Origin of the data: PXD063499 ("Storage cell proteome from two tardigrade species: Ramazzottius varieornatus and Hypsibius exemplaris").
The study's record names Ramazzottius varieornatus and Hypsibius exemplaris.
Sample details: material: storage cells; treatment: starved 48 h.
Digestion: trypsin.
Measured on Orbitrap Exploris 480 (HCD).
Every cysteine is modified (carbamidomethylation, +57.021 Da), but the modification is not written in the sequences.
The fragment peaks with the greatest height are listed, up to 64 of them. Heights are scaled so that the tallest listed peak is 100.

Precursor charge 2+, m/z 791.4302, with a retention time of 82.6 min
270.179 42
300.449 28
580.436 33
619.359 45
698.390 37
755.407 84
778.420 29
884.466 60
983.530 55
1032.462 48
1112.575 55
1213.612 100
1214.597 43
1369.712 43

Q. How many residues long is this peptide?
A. 15 residues.

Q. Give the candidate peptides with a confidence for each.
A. VLGVTEVEGPLSPER, 99%

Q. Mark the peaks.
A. 698.39 -> y6; 755.41 -> y7 +G; 983.53 -> y9 +VE; 1112.58 -> y10 +E; 1213.61 -> y11 +T; 1369.71 -> y13 +GV; 270.18 -> b3 +VLG; 884.47 -> b9

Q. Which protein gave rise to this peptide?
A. Spectrin beta chain (BV898_08135, A0A1W0WRL2, Hypsibius exemplaris), residues 2145 to 2159.

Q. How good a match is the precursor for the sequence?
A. Theoretical m/z = 791.4278, thus error = +3.1 ppm.